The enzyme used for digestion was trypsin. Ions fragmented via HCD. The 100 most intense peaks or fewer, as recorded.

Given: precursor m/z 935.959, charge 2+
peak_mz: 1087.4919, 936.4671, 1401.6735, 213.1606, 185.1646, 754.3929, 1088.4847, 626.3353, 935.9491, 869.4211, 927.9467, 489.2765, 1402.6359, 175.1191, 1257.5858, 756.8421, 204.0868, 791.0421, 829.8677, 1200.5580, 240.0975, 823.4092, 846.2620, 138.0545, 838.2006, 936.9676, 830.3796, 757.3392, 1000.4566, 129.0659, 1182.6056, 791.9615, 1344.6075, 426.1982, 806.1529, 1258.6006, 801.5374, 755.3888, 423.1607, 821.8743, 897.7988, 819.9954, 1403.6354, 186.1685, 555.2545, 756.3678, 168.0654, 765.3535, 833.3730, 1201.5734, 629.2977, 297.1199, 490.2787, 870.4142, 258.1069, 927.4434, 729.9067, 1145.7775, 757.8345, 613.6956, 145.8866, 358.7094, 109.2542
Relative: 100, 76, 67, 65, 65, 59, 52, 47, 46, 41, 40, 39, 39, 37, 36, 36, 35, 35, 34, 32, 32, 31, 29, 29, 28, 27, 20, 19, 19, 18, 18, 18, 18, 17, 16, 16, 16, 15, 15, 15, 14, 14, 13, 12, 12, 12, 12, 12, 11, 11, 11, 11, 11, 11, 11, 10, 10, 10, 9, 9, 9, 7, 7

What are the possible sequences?
LVEQGSGLSMDQHSNIR
Confidence in the match: firm, 99%

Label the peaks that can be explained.
175.1191 = y1+ | 185.1646 = a2+ | 186.1685 = a2+ isotope | 213.1606 = b2+ | 240.0975 = internal EQ-H2O | 258.1069 = internal EQ | 489.2765 = y4+ | 490.2787 = y4+ isotope | 626.3353 = y5+ | 629.2977 = y11++ | 754.3929 = y6+ | 756.3678 = y14-H2O++ | 756.8421 = y14-NH3++ | 757.3392 = y14-NH3++ isotope | 757.8345 = y14-NH3++ 2nd isotope | 765.3535 = y14++ | 829.8677 = y15++ | 869.4211 = y7+ | 927.4434 = parent-NH3++ | 935.9491 = parent++ | 1000.4566 = y8+ | 1087.4919 = y9+ | 1200.5580 = y10+ | 1257.5858 = y11+ | 1344.6075 = y12+ | 1401.6735 = y13+

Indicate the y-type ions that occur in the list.
y1, y4, y5, y6, y7, y8, y9, y10, y11, y12, y13, y14 and y15.

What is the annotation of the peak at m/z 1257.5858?
m/z 1257.5858 corresponds to y11+, i.e. the last 11 residues (GLSMDQHSNIR), charge 1+.

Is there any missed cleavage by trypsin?
No missed sites.

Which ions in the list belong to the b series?
b2.